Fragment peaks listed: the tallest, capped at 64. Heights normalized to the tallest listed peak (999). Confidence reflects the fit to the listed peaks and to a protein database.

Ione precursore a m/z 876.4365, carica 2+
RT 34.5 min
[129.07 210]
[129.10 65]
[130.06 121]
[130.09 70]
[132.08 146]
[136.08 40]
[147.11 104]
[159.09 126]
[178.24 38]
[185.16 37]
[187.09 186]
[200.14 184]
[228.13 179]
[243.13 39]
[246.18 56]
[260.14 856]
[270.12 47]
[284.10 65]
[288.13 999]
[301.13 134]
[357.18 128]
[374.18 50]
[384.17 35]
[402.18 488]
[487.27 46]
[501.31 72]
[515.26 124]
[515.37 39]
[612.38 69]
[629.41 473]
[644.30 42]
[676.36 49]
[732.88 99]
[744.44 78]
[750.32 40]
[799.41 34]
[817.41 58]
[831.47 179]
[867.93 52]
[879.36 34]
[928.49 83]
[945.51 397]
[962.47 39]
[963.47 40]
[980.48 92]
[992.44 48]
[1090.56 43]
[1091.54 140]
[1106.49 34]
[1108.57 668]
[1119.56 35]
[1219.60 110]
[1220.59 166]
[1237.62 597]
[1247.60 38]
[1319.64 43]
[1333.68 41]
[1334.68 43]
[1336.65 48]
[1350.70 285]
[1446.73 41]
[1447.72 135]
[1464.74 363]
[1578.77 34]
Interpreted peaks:
b2 288.13
a2 260.14
y9 1108.57
y10 1237.62
b3 402.18
y5 629.41
y8 945.51
y12 1464.74
y11 1350.70
int. NL-CO 200.14
int. NL 228.13
y7 831.47
y10-NH3 1220.59
y9-NH3 1091.54
y12-NH3 1447.72
int. WN 301.13
int. NLE 357.18
imm W 159.09
b4 515.26
y10-H2O 1219.60
y1 147.11
y12++ 732.88
y8-NH3 928.49
y6 744.44
y1-NH3 130.09
y5-NH3 612.38
y1-H2O 129.10
y2 246.18
prec-NH3++ 867.93
a3 374.18
b2-H2O 270.12
a4 487.27
y11-NH3 isotope 1334.68
y9-H2O 1090.56
b5 644.30
y11-NH3 1333.68
y12-H2O 1446.73
imm Y 136.08
int. LE 243.13
y4 515.37
b3-H2O 384.17
Proposed sequence: TWNLEYNSDNRLVK - firm, 99%
Mass error: -3.1 ppm
Share of listed intensity explained: 84%
Cleavages seen: 11 of 13
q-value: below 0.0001
Residues the ladder does not order: T1-W2, R11-L12

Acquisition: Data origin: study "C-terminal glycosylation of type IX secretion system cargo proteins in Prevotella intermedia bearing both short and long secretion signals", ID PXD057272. Sample source (organism): Prevotella intermedia ATCC 25611 = DSM 20706. Sample conditions: strain: ATCC 25611; medium: brain-heart infusion and tryptic soy broth with hemin, vitamin K and cysteine; time: 24 h growth. Enzyme used for proteolysis: trypsin. Analysis was carried out on Orbitrap Fusion Lumos.